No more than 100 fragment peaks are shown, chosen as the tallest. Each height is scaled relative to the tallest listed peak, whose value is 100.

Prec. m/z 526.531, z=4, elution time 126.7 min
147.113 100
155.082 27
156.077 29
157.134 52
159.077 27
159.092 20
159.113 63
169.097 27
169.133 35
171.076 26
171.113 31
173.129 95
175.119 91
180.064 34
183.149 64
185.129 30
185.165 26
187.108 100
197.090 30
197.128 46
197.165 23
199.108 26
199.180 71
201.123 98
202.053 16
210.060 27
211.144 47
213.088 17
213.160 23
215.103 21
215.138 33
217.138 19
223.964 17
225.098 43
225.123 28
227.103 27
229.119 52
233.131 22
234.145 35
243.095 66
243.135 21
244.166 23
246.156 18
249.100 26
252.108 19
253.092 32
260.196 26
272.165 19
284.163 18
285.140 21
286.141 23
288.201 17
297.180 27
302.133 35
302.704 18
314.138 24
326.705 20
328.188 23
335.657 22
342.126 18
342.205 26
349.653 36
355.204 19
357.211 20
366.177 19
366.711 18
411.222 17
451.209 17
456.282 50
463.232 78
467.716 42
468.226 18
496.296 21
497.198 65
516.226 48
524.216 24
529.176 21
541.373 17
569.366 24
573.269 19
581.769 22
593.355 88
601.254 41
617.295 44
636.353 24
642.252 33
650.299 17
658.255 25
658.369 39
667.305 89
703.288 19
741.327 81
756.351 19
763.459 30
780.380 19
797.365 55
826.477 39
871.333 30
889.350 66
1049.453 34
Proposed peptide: KIDVLTSIALN(deam)HFEDATSK - 98%
Modified residues: deamidation on N11
Elemental formula: C93H151N23O32
Intensity explained: 15%
Bond coverage: 11 of 18
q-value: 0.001
Protein's organism: Caenorhabditis elegans
Observed mass: 2102.095 Da
Residues the ladder does not order: K1-D3, T6-I8, E14-T17
Peaks accounted for: 147.113: y1, 234.145: y2, 650.299: y6, 797.365: y7, 467.716: y8^2, 1049.453: y9, 581.769: y10^2, 617.295: y11^2, 357.211: b3, 456.282: b4, 569.366: b5, 516.226: y9-H2O^2, 326.705: b6-H2O^2, 541.373: a5

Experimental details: Species in the dataset: Caenorhabditis elegans and Homo sapiens. Proteolysis: trypsin. Acquired on Q Exactive HF with HCD.